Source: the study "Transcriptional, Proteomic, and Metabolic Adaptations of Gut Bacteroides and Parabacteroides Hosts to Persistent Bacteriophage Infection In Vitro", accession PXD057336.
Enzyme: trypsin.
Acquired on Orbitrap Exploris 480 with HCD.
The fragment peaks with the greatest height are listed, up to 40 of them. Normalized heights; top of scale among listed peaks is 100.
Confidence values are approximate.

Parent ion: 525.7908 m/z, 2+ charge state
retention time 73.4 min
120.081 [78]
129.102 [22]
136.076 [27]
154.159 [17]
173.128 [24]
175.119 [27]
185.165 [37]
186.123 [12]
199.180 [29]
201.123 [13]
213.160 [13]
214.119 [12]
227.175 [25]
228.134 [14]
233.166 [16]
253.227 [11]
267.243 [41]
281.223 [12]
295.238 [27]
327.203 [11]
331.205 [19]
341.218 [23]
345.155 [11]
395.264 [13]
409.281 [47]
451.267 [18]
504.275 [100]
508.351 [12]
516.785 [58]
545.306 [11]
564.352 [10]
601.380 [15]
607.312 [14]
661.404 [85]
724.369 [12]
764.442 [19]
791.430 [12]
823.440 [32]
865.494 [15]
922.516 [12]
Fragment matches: y1 +R = 175.119, y3 +YL = 451.267, y4 +I = 564.352, y5 +P = 661.404, y5++ = 331.205, y7 +GF = 865.494, y8 +G = 922.516, p-H2O++ = 516.785, Imm-F = 120.081, Imm-Y = 136.076
Candidate: QGGFPIYLR - 99%
PTMs: none; Formula: C50H75N13O12; Theoretical neutral mass: 1049.5658 Da; Error: +1.2 ppm; Intensity explained: 35%; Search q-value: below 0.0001; Protein's organism: Bacteroides intestinalis